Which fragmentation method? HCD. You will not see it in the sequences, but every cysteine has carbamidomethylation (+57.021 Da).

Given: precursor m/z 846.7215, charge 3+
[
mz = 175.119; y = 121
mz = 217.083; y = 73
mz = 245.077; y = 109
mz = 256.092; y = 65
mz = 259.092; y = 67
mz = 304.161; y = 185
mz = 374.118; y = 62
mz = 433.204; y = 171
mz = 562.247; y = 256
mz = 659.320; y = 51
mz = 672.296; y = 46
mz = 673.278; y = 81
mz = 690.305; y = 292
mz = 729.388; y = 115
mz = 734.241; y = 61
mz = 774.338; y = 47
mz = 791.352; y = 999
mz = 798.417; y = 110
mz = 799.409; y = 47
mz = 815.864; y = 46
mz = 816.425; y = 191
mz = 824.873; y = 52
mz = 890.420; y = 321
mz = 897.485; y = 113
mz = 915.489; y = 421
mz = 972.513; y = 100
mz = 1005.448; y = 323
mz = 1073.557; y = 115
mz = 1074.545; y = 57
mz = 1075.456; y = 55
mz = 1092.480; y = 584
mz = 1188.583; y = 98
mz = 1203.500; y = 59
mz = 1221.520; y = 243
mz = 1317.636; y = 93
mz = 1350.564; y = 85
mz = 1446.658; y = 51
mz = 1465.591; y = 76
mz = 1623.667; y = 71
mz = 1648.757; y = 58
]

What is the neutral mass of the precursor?
2537.143 Da, found by subtracting 1.00728 from the m/z and multiplying the difference by 3.

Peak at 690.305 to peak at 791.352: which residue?
Peak-to-peak difference 101.047; matches threonine (T), residue mass 101.048.

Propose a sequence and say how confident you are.
KLNQSGTSVGTDEESDVTQEEER
Reliability: 99%

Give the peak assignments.
175.119: y1
217.083: internal TD
245.077: internal DE
259.092: internal EE
304.161: y2
374.118: internal DEE
433.204: y3
562.247: y4
659.320: b13++
672.296: y5-H2O
673.278: y5-NH3
690.305: y5
729.388: b7
791.352: y6
798.417: b8-H2O
815.864: b16-H2O++
816.425: b8
824.873: b16++
890.420: y7
897.485: b9-H2O
915.489: b9
972.513: b10
1005.448: y8
1073.557: b11
1075.456: y9-NH3
1092.480: y9
1188.583: b12
1221.520: y10
1317.636: b13
1350.564: y11
1446.658: b14
1465.591: y12
1623.667: y14

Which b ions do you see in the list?
b7, b8, b9, b10, b11, b12, b13, b14 and b16.